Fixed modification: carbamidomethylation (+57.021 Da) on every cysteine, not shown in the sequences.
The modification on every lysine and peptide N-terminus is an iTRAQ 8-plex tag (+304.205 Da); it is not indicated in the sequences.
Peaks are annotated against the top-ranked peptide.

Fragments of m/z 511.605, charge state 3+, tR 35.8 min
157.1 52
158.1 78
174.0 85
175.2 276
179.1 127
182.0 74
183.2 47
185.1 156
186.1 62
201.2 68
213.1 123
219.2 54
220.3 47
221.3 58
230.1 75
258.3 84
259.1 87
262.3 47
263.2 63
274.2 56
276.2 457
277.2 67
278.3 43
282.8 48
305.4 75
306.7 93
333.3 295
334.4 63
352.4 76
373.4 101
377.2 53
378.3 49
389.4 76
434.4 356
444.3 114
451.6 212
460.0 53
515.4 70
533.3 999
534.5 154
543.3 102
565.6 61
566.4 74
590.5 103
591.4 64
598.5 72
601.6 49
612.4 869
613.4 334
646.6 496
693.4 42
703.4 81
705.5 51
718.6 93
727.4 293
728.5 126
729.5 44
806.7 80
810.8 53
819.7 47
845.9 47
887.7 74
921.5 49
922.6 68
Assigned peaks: 175.2 is y1, 262.3 is y2, 333.3 is y3, 258.3 is y5²⁺, 612.4 is y6, 306.7 is y6²⁺, 727.4 is y7, 887.7 is y8, 444.3 is y8²⁺, 434.4 is b1, 533.3 is b2, 646.6 is b3, 806.7 is b4, 921.5 is b5, 534.5 is b2 iso1, 613.4 is y6 iso1, 728.5 is y7 iso1
Potential peptides:
1. EVLCDPT[Dehydrated]VASR 85%
Modifications: dehydration on T7 | Formula: C58[13C]7H109N18[15N]O21S | Theoretical neutral mass: 1531.7971 Da | Cleavages seen: 9 of 10

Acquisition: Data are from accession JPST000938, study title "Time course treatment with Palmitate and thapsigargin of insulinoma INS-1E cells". Material from Rattus rattus was analysed. Conditions of this sample: material: INS-1E insulinoma cells; strain: INS-1E. Cleavage enzyme: trypsin. Instrument used: LTQ Orbitrap Velos. Fragmentation used: CID. Expect fragment mass errors of up to 0.5 m/z.